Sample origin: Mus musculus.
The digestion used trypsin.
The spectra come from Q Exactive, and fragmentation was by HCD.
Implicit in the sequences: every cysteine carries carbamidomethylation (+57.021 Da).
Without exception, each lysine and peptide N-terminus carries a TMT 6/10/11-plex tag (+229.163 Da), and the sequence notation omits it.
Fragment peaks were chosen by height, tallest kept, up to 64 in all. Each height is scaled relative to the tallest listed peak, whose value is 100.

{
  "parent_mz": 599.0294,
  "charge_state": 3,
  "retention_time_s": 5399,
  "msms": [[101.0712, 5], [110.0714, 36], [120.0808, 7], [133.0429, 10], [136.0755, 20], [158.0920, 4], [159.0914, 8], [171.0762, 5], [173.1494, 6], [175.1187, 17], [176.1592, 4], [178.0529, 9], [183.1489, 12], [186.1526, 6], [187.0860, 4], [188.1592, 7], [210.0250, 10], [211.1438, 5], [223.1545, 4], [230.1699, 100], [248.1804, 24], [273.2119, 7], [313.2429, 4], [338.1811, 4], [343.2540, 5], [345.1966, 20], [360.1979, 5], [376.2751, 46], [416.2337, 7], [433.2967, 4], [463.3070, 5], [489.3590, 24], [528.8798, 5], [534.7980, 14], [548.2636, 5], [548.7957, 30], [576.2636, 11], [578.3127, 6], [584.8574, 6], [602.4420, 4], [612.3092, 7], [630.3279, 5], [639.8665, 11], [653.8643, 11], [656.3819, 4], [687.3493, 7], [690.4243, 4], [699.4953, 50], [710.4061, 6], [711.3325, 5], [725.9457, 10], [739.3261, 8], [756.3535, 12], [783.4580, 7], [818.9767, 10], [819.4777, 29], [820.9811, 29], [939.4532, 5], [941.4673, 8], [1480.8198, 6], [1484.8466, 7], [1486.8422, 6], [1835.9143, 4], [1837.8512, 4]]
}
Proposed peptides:
  DACYKPIIK, probability 99%
Elemental formula: C74[13C]12H142N15[15N]3O20S | Monoisotopic mass: 1794.0682 Da | Precursor mass error: -1.0 ppm | Explained intensity: 49% | From protein: Carnosine N-methyltransferase (Carnmt1, Q80UY1) | Position in protein: 169-177 | Order taken from the database: none
Matched peaks: 230.1699 = cleaved tag, 699.4953 = y4, 376.2751 = y1, 548.7957 = b5^2, 489.3590 = y2, 345.1966 = b1, 136.0755 = immonium Y, 576.2636 = b3, 653.8643 = b7^2, 725.9457 = y8^2, 133.0429 = immonium C(cam), 739.3261 = b4, 416.2337 = b2, 710.4061 = b8^2, 711.3325 = a4, 528.8798 = y5^2, 548.2636 = a3, 602.4420 = y3, 690.4243 = y7^2